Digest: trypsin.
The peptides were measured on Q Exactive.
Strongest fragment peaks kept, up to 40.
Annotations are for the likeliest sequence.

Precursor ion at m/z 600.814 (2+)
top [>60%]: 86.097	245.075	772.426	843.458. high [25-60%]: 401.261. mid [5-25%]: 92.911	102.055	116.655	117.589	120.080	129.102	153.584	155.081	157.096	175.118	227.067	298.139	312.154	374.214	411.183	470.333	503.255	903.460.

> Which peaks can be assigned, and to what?
175.118 y1 +R; 374.214 y3 +AQ; 503.255 y4 +E; 772.426 y7 +GLV; 843.458 y8 +A; 245.075 b2 +ED; 227.067 b2-H2O; 411.183 b4-H2O; 102.055 a1; 86.097 immonium L/I

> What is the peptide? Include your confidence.
EDIAGLVEAQR (prob. 99%)

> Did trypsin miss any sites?
None were missed.

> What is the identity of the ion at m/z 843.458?
m/z 843.458 is due to y8, that is, the last 8 residues (AGLVEAQR), charge 1+.